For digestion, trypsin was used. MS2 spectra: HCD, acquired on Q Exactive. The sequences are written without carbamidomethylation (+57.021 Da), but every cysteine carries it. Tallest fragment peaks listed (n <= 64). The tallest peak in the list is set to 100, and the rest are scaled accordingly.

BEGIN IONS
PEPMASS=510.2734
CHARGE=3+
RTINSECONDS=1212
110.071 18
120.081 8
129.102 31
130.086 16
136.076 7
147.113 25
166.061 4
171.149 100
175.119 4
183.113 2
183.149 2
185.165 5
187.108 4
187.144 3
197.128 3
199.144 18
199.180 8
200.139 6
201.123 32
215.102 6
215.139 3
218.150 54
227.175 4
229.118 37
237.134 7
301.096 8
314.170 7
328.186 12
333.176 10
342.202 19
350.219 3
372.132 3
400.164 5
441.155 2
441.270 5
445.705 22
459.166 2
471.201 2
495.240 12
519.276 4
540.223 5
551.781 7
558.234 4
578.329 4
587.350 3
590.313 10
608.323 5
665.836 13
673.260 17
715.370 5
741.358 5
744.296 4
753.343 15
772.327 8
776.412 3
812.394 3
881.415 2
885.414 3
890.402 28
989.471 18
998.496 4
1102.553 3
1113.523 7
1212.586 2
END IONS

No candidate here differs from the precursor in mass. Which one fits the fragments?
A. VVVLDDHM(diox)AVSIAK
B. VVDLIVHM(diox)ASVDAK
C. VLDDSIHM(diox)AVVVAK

B (VVDLIVHM(diox)ASVDAK). Tally of matched b and y ions: 5 for A, 17 for B and 6 for C.

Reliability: 90%
Fragment ions:
Imm-H	110.071
y1-H2O	129.102
y1-NH3	130.086
y1	147.113
a2	171.149
int(SV)	187.108
b2	199.144
int(LI-CO)	199.180
y2-H2O	200.139
y2-NH3	201.123
int(VD)	215.102
y2	218.150
int(LI)	227.175
int(DL)	229.118
int(VH)	237.134
int(HM(diox))	301.096
b3	314.170
int(VDL)	328.186
y3	333.176
int(DLI)	342.202
int(IVH)	350.219
int(HM(diox)A)	372.132
int(VHM(diox))	400.164
int(VDLI)	441.270
y8²⁺	445.705
int(HM(diox)AS)	459.166
int(VHM(diox)A)	471.201
y9²⁺	495.240
y5	519.276
y10²⁺	551.781
y6	590.313
y11²⁺	608.323
y12²⁺	665.836
y13²⁺	715.370
y7	753.343
y8	890.402
y9	989.471
y10	1102.553